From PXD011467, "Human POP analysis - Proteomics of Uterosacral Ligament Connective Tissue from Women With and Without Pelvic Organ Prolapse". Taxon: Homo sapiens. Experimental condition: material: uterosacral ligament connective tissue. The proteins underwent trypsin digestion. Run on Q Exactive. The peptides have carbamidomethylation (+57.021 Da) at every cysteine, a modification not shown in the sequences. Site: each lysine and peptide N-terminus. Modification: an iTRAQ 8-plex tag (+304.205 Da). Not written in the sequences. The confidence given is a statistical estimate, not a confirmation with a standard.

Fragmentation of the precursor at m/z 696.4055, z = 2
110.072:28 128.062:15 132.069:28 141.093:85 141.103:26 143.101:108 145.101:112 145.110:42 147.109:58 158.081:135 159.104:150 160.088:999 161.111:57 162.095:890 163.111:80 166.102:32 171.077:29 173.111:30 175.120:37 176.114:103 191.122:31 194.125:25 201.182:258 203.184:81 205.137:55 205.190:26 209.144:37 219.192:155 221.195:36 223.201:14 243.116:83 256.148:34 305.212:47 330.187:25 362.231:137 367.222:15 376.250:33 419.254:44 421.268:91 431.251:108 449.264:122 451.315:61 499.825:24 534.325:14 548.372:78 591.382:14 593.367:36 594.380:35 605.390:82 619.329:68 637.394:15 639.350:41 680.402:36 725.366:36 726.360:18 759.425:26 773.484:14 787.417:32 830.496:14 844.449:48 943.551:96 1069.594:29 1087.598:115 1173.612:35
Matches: {"GSP[+15.9949]GPAGPK": 0.90}
Error: -4.7 ppm
Matched intensity: 19%
Bonds covered: 7 of 8
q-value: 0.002
Measured neutral mass: 1390.796 Da
Residues the ladder does not order: P5-A6
Fragment ions:
110.072 28 ?
128.062 15 ?
132.069 28 ?
141.093 85 ?
141.103 26 ?
143.101 108 ?
145.101 112 ?
145.110 42 ?
147.109 58 ?
158.081 135 ?
159.104 150 ?
160.088 999 ?
161.111 57 ?
162.095 890 ?
163.111 80 ?
166.102 32 ?
171.077 29 ?
173.111 30 ?
175.120 37 ?
176.114 103 ?
191.122 31 ?
194.125 25 ?
201.182 258 ?
203.184 81 ?
205.137 55 ?
205.190 26 ?
209.144 37 ?
219.192 155 ?
221.195 36 ?
223.201 14 ?
243.116 83 ?
256.148 34 ?
305.212 47 tag ion
330.187 25 ?
362.231 137 b(1)
367.222 15 ?
376.250 33 ?
419.254 44 ?
421.268 91 a(2)
431.251 108 b(2)-H2O
449.264 122 b(2)
451.315 61 y(1)
499.825 24 ?
534.325 14 a(3)
548.372 78 y(2)
591.382 14 ?
593.367 36 ?
594.380 35 ?
605.390 82 y(3)
619.329 68 b(4)
637.394 15 ?
639.350 41 ?
680.402 36 ?
725.366 36 ?
726.360 18 ?
759.425 26 a(6)
773.484 14 y(5)
787.417 32 b(6)
830.496 14 y(6)
844.449 48 b(7)
943.551 96 y(7)
1069.594 29 ?
1087.598 115 ?
1173.612 35 ?